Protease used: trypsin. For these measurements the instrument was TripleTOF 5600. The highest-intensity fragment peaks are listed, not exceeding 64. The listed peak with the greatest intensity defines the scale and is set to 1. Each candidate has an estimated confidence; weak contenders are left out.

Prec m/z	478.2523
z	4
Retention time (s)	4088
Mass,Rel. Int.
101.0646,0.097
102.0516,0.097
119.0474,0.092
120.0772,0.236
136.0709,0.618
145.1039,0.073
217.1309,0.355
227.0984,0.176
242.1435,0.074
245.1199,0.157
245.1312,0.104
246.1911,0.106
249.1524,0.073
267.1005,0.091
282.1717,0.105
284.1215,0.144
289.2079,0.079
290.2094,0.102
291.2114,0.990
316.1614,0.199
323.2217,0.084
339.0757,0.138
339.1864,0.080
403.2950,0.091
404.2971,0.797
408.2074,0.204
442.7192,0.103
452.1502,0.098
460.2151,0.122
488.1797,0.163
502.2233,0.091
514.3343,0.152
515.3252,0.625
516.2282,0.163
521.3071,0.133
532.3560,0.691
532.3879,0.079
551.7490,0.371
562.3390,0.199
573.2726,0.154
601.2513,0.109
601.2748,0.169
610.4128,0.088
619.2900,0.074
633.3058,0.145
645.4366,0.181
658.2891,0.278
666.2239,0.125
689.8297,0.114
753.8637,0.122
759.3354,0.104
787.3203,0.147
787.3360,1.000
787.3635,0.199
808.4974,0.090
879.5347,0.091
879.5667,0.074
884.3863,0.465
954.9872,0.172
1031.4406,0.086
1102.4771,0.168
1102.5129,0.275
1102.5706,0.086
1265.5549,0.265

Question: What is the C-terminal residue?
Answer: Lysine, i.e. K.

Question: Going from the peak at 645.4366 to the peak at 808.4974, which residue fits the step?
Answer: Gap 163.0608: tyrosine (Y), residue mass 163.0633.

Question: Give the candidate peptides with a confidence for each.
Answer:
  [iTRAQ4plex]-HGC[Methylthio]LGEPFAYLQIK[iTRAQ4plex] - 0.99

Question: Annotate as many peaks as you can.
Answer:
282.1717	b1
284.1215	internal GEP
291.2114	y1
316.1614	internal PFA
323.2217	y4++
339.1864	b2
404.2971	y2
488.1797	b3
515.3252	y3-NH3
516.2282	b8++
532.3560	y3
551.7490	b9++
562.3390	y8++
573.2726	a4
601.2748	b4
645.4366	y4
658.2891	b5
689.8297	b11++
753.8637	b12++
759.3354	a6
787.3360	b6
808.4974	y5
879.5347	y6
884.3863	b7
1031.4406	b8
1102.4771	b9
1265.5549	b10

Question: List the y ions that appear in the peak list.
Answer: y1, y2, y3, y4, y5, y6 and y8.

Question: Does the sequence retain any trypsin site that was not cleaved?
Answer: No missed sites.

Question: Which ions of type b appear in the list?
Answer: b1, b2, b3, b4, b5, b6, b7, b8, b9, b10, b11 and b12.